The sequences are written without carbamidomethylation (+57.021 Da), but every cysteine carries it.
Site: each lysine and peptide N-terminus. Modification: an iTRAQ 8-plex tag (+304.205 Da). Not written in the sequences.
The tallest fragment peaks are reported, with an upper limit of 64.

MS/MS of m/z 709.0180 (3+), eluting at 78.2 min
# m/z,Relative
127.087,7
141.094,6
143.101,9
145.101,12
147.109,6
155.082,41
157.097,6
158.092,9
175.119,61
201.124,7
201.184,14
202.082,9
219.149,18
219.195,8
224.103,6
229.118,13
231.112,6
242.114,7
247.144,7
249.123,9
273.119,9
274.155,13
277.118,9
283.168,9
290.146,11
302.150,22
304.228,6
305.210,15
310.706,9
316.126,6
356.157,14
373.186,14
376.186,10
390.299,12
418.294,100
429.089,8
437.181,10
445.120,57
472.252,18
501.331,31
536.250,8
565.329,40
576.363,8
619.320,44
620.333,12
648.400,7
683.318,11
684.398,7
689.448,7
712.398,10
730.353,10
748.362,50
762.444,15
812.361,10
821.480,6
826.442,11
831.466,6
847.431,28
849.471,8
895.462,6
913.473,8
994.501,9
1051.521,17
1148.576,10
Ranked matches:
1. LM[+15.9949]FNSPGFVEFVM[+15.9949]DR (confidence 99%)
Mods: oxidation on M2 and oxidation on M13 | Theoretical neutral mass: 2124.0327 Da | Share of listed intensity explained: 67% | Observed mass: 2124.032 Da
Ions assigned: [(158.092, "y1-NH3"), (175.119, "y1"), (224.103, "int. SPG-H2O"), (242.114, "int. SPG"), (273.119, "y2-NH3"), (290.146, "y2"), (302.150, "int. PGF"), (305.210, "tag ion"), (356.157, "int. NSPG"), (373.186, "y3-CH4SO"), (376.186, "int. FVE"), (390.299, "a1"), (418.294, "b1"), (437.181, "y3"), (472.252, "y4-CH4SO"), (501.331, "b2-CH4SO"), (536.250, "y4"), (565.329, "b2"), (619.320, "y5-CH4SO"), (620.333, "y5-CH4SO isotope"), (648.400, "b3-CH4SO"), (683.318, "y5"), (684.398, "a3"), (712.398, "b3"), (748.362, "y6-CH4SO"), (762.444, "b4-CH4SO"), (812.361, "y6"), (826.442, "b4"), (847.431, "y7-CH4SO"), (849.471, "b5-CH4SO"), (895.462, "b5-H2O"), (913.473, "b5"), (994.501, "y8-CH4SO"), (1051.521, "y9-CH4SO"), (1148.576, "y10-CH4SO")]

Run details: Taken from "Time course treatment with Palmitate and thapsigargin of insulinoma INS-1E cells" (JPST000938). Sample species: Rattus rattus. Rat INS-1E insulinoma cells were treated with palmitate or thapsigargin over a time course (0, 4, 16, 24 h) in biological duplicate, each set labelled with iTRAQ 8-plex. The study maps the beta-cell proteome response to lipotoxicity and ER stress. Experimental condition: material: INS-1E insulinoma cells; strain: INS-1E. Peptides were produced with trypsin as the protease. Run on LTQ Orbitrap Velos, fragmented with HCD.